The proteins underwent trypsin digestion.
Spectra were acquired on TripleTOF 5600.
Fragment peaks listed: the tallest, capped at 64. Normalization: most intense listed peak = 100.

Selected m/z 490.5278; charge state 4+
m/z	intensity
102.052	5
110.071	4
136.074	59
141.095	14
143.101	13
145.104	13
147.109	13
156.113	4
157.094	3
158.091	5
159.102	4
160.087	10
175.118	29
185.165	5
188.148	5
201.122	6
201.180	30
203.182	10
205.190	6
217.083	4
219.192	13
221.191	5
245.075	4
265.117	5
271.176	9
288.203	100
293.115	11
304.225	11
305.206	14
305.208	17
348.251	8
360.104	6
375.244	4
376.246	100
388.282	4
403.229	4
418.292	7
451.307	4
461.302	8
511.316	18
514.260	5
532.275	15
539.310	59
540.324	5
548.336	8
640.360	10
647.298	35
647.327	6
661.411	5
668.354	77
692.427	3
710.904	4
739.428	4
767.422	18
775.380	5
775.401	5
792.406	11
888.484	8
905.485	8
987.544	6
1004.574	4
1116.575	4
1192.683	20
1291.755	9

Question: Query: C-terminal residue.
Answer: R, that is, arginine.

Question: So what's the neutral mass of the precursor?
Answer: 1958.082 Da. Working: subtract the proton mass 1.00728 from the m/z, then multiply by 4.

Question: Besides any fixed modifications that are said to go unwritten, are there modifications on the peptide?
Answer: Yes, this peptide has an iTRAQ 8-plex tag on the N-terminus and an iTRAQ 8-plex tag on K6.

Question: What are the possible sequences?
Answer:
1. [iTRAQ8plex]-AYEVLK[iTRAQ8plex]DEDLR (prob. 99%)

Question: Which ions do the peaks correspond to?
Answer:
- 136.074: imm Y
- 158.091: y1-NH3
- 175.118: y1
- 217.083: int. DE-CO
- 245.075: int. DE
- 271.176: y2-NH3
- 288.203: y2
- 348.251: a1
- 360.104: int. DED
- 376.246: b1
- 403.229: y3
- 511.316: a2
- 514.260: y4-H2O
- 532.275: y4
- 539.310: b2
- 548.336: int. K[iTRAQ8plex]D
- 640.360: a3
- 647.298: y5
- 668.354: b3
- 710.904: y9^2
- 739.428: a4
- 767.422: b4
- 792.406: int. K[iTRAQ8plex]DED
- 1192.683: y7
- 1291.755: y8

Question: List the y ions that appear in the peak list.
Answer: y1, y2, y3, y4, y5, y7, y8 and y9.

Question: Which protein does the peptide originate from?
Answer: DnaJ homolog subfamily C member 10 (Dnajc10, Q9DC23), residues 83 to 93.